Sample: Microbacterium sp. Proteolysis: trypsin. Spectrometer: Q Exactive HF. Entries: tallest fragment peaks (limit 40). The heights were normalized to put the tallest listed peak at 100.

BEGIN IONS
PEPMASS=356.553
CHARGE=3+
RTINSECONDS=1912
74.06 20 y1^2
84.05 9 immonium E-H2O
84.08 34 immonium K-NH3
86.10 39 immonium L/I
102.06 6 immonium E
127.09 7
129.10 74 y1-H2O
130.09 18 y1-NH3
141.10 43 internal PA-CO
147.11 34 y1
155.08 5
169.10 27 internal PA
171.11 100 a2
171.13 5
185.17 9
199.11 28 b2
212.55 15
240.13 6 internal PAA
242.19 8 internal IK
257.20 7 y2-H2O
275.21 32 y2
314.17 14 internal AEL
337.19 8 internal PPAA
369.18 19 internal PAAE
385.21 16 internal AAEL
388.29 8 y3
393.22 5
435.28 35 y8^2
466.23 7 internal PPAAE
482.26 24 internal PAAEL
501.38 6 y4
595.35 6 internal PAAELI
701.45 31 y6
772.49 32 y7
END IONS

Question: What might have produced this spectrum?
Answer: TPPAAELIKK, probability 99%

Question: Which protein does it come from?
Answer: Large ribosomal subunit protein uL11 (rplK, A0A147F368, Microbacterium testaceum), residues 74 to 83 (shared; other genes: 1).

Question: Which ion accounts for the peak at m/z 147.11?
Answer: What appears at m/z 147.11 is y1, namely the last residue (K), charge 1+.

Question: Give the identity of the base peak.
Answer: m/z 171.11 is identified as a2, representing the first 2 residues (TP), charge 1+, minus CO.